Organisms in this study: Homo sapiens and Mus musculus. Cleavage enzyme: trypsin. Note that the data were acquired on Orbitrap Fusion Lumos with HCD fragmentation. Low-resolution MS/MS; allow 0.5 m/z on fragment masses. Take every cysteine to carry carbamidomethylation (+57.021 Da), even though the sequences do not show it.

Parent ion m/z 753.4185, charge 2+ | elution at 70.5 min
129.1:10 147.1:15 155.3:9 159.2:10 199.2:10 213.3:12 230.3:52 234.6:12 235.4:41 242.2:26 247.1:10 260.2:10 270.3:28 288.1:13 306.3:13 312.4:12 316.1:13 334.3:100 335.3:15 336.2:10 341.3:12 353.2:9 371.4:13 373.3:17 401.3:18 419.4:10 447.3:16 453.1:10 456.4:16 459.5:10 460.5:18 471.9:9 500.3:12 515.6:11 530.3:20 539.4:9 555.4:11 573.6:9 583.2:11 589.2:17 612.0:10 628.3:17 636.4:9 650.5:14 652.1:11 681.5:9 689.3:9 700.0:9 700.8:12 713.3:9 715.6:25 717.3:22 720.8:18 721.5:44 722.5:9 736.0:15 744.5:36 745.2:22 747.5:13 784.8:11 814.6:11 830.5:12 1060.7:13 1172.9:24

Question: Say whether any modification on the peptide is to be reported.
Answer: Yes. To report: oxidation on M1.

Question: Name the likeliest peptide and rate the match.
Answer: M[+15.9949]SVLTQLQESLLK
Probability correct: 99%

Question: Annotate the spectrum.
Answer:
334.3 → b3
235.4 → b2
744.5 → prec-H2O++
242.2 → y2-H2O
1172.9 → y10
530.3 → b5-H2O
460.5 → y4
589.2 → y5
373.3 → y3
447.3 → b4
147.1 → y1
306.3 → a3
316.1 → b3-H2O
830.5 → y7
260.2 → y2
129.1 → y1-H2O
419.4 → a4
636.4 → y11++

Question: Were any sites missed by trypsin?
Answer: No.

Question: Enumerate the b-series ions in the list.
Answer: b2, b3 and b4.